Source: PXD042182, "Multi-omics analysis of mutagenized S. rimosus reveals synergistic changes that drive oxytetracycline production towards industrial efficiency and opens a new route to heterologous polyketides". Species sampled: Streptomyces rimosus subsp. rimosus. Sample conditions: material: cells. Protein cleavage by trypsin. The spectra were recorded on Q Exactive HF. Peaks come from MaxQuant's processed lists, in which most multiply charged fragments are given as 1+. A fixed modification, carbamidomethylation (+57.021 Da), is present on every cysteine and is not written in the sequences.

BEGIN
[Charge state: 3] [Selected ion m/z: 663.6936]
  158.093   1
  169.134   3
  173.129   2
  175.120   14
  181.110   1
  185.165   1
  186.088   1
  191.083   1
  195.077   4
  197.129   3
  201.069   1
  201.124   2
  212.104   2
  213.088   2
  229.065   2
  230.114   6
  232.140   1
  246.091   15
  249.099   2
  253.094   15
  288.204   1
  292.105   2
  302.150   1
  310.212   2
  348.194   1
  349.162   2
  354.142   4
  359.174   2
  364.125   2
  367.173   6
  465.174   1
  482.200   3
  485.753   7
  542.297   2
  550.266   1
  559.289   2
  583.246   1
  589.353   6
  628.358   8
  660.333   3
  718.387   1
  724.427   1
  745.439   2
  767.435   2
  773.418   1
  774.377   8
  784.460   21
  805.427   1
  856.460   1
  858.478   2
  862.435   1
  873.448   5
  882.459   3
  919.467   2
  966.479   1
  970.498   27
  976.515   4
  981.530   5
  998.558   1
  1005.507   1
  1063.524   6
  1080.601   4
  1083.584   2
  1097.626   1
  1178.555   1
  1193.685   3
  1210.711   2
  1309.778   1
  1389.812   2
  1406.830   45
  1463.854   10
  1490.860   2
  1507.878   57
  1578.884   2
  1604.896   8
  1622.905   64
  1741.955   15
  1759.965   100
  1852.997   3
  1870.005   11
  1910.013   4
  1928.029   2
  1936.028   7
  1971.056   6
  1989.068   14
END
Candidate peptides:
* TQHDTPVLVVDRPGWIR (confidence 0.99)
Mods: none; Elemental formula: C89H141N27O25; Calculated mass: 1988.0592 Da; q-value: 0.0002; Organism: Streptomyces rimosus; Precursor neutral mass: 1988.059 Da
Peak assignments:
175.12: y1
288.20: y2
628.36: y5
784.46: y6
998.56: y8
1097.63: y9
1210.71: y10
1309.78: y11
1406.83: y12
1507.88: y13
1622.91: y14
1759.97: y15
230.11: b2
367.17: b3
482.20: b4
583.25: b5
158.09: y1-17
767.44: y6-17
882.46: y7-17
981.53: y8-17
1080.60: y9-17
1193.69: y10-17
1389.81: y12-17
1490.86: y13-17
745.44: y13-18^2
1604.90: y14-18
1741.96: y15-18
1870.01: y16-18
212.10: b2-18
213.09: b2-17
349.16: b3-18
465.17: b4-17
1989.07: parent
169.13: internal PV-28
197.13: internal PV
253.09: internal HD
310.21: internal PVL
354.14: internal HDT